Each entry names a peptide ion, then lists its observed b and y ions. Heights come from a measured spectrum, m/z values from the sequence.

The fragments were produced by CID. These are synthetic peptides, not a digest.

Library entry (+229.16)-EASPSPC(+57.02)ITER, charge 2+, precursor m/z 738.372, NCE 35
MZ 304.162 INT 3 [y2+]; MZ 359.213 INT 45 [b1+]; MZ 388.192 INT 5 [y6++]; MZ 405.209 INT 5 [y3+]; MZ 430.250 INT 37 [b2+]; MZ 431.708 INT 5 [y7++]
MZ 480.234 INT 2 [y8++]; MZ 517.282 INT 58 [b3+]; MZ 518.293 INT 12 [y4+]; MZ 559.269 INT 1 [y10++]; MZ 614.335 INT 3 [b4+]; MZ 678.324 INT 3 [y5+]
MZ 701.367 INT 54 [b5+]; MZ 775.377 INT 19 [y6+]; MZ 862.409 INT 7 [y7+]; MZ 958.450 INT 19 [b7+]; MZ 959.461 INT 100 [y8+]; MZ 1046.494 INT 44 [y9+]
MZ 1071.534 INT 21 [b8+]; MZ 1117.531 INT 58 [y10+]; MZ 1172.582 INT 15 [b9+]; MZ 1301.625 INT 31 [b10+]

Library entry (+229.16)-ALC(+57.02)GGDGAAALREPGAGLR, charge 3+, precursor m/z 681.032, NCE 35
MZ 301.207 INT 8 [b1+]; MZ 345.224 INT 3 [y3+]; MZ 414.291 INT 8 [b2+]; MZ 416.262 INT 1 [y4+]; MZ 428.243 INT 1 [y8++]; MZ 473.283 INT 2 [y5+]
MZ 484.785 INT 2 [y9++]; MZ 520.304 INT 2 [y10++]; MZ 570.336 INT 45 [y6+]; MZ 574.322 INT 8 [b3+]; MZ 591.341 INT 1 [y12++]; MZ 619.852 INT 100 [y13++]
MZ 631.344 INT 5 [b4+]; MZ 688.365 INT 2 [b5+]; MZ 699.378 INT 7 [y7+]; MZ 705.876 INT 2 [y15++]; MZ 734.387 INT 8 [y16++]; MZ 736.380 INT 26 [b13++]
MZ 784.906 INT 1 [b14++]; MZ 803.392 INT 52 [b6+]; MZ 813.417 INT 4 [b15++]; MZ 814.402 INT 14 [y17++]; MZ 848.936 INT 7 [b16++]; MZ 855.480 INT 2 [y8+]
MZ 860.413 INT 7 [b7+]; MZ 870.944 INT 19 [y18++]; MZ 877.446 INT 12 [b17++]; MZ 931.451 INT 5 [b8+]; MZ 933.988 INT 14 [b18++]; MZ 1002.488 INT 3 [b9+]
MZ 1073.525 INT 4 [b10+]; MZ 1238.696 INT 1 [y13+]

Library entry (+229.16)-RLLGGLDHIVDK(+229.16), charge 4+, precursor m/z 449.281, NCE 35
MZ 295.689 INT 2 [y3++]; MZ 352.231 INT 4 [y4++]; MZ 364.556 INT 48 [b8+++]; MZ 376.276 INT 13 [y1+]; MZ 402.250 INT 53 [b9+++]; MZ 420.761 INT 2 [y5++]
MZ 435.273 INT 24 [b10+++]; MZ 473.615 INT 7 [b11+++]; MZ 478.274 INT 39 [y6++]; MZ 491.303 INT 41 [y2+]; MZ 546.330 INT 100 [b8++]; MZ 590.371 INT 64 [y3+]
MZ 591.838 INT 22 [y9++]; MZ 602.872 INT 10 [b9++]; MZ 703.455 INT 2 [y4+]

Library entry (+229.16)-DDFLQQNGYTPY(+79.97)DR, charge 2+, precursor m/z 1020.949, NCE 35
MZ 345.197 INT 10 [b1+]; MZ 460.224 INT 26 [b2+]; MZ 533.176 INT 3 [y3+]; MZ 607.292 INT 12 [b3+]; MZ 630.228 INT 38 [y4+]; MZ 717.806 INT 4 [y11++]
MZ 720.377 INT 16 [b4+]; MZ 731.276 INT 14 [y5+]; MZ 791.340 INT 4 [y12++]; MZ 848.435 INT 24 [b5+]; MZ 894.339 INT 5 [y6+]; MZ 951.361 INT 45 [y7+]
MZ 976.494 INT 100 [b6+]; MZ 1065.404 INT 11 [y8+]; MZ 1090.537 INT 15 [b7+]; MZ 1147.558 INT 5 [b8+]; MZ 1193.462 INT 2 [y9+]; MZ 1310.621 INT 16 [b9+]
MZ 1411.669 INT 23 [b10+]; MZ 1434.605 INT 3 [y11+]; MZ 1581.673 INT 11 [y12+]; MZ 1696.700 INT 5 [y13+]; MZ 1751.752 INT 4 [b12+]; MZ 1866.778 INT 12 [b13+]

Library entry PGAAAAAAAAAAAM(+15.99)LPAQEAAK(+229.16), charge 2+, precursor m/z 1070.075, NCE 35
MZ 368.193 INT 4 [b5+]; MZ 376.276 INT 18 [y1+]; MZ 439.230 INT 5 [b6+]; MZ 447.313 INT 5 [y2+]; MZ 510.267 INT 7 [b7+]; MZ 518.350 INT 5 [y3+]
MZ 581.304 INT 11 [b8+]; MZ 647.393 INT 5 [y4+]; MZ 652.341 INT 18 [b9+]; MZ 673.371 INT 4 [y11++]; MZ 723.378 INT 19 [b10+]; MZ 744.408 INT 2 [y13++]
MZ 775.451 INT 5 [y5+]; MZ 779.927 INT 2 [y14++]; MZ 794.416 INT 25 [b11+]; MZ 846.488 INT 9 [y6+]; MZ 850.964 INT 5 [y16++]; MZ 865.453 INT 21 [b12+]
MZ 886.482 INT 4 [y17++]; MZ 922.001 INT 7 [y18++]; MZ 936.490 INT 16 [b13+]; MZ 943.541 INT 100 [y7+]; MZ 957.519 INT 7 [y19++]; MZ 993.038 INT 7 [y20++]
MZ 1021.549 INT 14 [y21++]; MZ 1056.625 INT 19 [y8+]; MZ 1083.525 INT 9 [b14+]; MZ 1196.609 INT 33 [b15+]; MZ 1203.661 INT 28 [y9+]; MZ 1274.698 INT 32 [y10+]
MZ 1293.662 INT 5 [b16+]; MZ 1345.735 INT 26 [y11+]; MZ 1364.699 INT 4 [b17+]; MZ 1416.772 INT 16 [y12+]; MZ 1487.809 INT 11 [y13+]; MZ 1492.758 INT 4 [b18+]
MZ 1558.846 INT 5 [y14+]; MZ 1621.800 INT 2 [b19+]; MZ 1629.883 INT 4 [y15+]; MZ 1700.920 INT 4 [y16+]; MZ 1763.875 INT 5 [b21+]; MZ 1985.069 INT 9 [y20+]

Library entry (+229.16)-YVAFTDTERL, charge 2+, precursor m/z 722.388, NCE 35
MZ 288.203 INT 3 [y2+]; MZ 393.234 INT 8 [b1+]; MZ 492.302 INT 9 [b2+]; MZ 518.293 INT 26 [y4+]; MZ 563.339 INT 8 [b3+]; MZ 633.320 INT 2 [y5+]
MZ 656.840 INT 100 [b9++]; MZ 710.407 INT 6 [b4+]; MZ 734.368 INT 1 [y6+]; MZ 811.455 INT 3 [b5+]; MZ 881.436 INT 5 [y7+]; MZ 926.482 INT 32 [b6+]
MZ 952.473 INT 9 [y8+]; MZ 1027.530 INT 2 [b7+]; MZ 1051.542 INT 8 [y9+]; MZ 1156.572 INT 6 [b8+]

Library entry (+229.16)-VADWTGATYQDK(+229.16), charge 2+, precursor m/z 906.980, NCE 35
MZ 329.239 INT 10 [b1+]; MZ 376.276 INT 40 [y1+]; MZ 400.276 INT 8 [b2+]; MZ 491.303 INT 7 [y2+]; MZ 515.303 INT 92 [b3+]; MZ 619.361 INT 8 [y3+]
MZ 701.382 INT 14 [b4+]; MZ 782.425 INT 15 [y4+]; MZ 802.430 INT 19 [b5+]; MZ 859.451 INT 9 [b6+]; MZ 883.472 INT 18 [y5+]; MZ 930.488 INT 10 [b7+]
MZ 954.509 INT 7 [y6+]; MZ 1011.531 INT 29 [y7+]; MZ 1031.536 INT 9 [b8+]; MZ 1112.578 INT 25 [y8+]; MZ 1194.599 INT 4 [b9+]; MZ 1298.658 INT 100 [y9+]
MZ 1322.658 INT 7 [b10+]; MZ 1413.685 INT 14 [y10+]; MZ 1437.685 INT 55 [b11+]; MZ 1484.722 INT 23 [y11+]

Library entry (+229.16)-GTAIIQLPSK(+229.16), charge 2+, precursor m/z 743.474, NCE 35
MZ 287.192 INT 2 [b1+]; MZ 376.276 INT 14 [y1+]; MZ 388.239 INT 7 [b2+]; MZ 457.797 INT 1 [y6++]; MZ 459.276 INT 22 [b3+]; MZ 463.308 INT 3 [y2+]
MZ 560.361 INT 100 [y3+]; MZ 572.361 INT 42 [b4+]; MZ 673.445 INT 27 [y4+]; MZ 685.445 INT 33 [b5+]; MZ 801.503 INT 24 [y5+]; MZ 813.503 INT 50 [b6+]
MZ 914.587 INT 30 [y6+]; MZ 926.587 INT 60 [b7+]; MZ 1027.671 INT 10 [y7+]; MZ 1098.708 INT 5 [y8+]; MZ 1110.672 INT 4 [b9+]; MZ 1199.756 INT 2 [y9+]